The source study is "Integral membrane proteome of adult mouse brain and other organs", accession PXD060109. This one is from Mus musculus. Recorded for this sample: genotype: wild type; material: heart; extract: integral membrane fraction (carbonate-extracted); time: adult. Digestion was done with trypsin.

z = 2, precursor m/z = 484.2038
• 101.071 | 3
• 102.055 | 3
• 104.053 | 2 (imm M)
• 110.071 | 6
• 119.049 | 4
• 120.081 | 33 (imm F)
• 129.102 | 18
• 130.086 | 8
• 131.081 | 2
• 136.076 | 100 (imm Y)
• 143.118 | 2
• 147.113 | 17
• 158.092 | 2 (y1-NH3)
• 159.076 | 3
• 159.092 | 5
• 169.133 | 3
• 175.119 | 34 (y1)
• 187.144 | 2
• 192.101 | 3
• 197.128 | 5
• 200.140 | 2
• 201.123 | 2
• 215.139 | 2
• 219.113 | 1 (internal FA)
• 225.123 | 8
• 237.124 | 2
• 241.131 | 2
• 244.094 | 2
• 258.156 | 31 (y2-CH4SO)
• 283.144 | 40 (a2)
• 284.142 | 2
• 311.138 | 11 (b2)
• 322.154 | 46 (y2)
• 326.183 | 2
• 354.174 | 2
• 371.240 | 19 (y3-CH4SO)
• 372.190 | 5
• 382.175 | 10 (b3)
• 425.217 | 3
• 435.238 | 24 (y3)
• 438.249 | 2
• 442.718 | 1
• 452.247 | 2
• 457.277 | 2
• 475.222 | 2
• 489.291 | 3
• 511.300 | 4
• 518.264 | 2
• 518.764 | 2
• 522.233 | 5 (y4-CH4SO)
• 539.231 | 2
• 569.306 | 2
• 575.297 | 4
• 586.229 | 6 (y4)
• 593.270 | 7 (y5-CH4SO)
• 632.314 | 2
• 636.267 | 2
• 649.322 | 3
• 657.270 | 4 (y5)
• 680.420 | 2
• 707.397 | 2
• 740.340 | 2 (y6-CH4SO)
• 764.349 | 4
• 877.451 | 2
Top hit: YFAC[Trioxidation]LM[Oxidation]R
Probability correct: 0.90
Formula: C41H62N10O13S2; Calculated mass: 966.3939 Da; From protein: NADH dehydrogenase [ubiquinone] 1 beta subcomplex subunit 9 (Ndufb9, Q9CQJ8); Organism: Mus musculus; Precursor neutral mass: 966.393 Da; Residues the ladder does not order: Y1-F2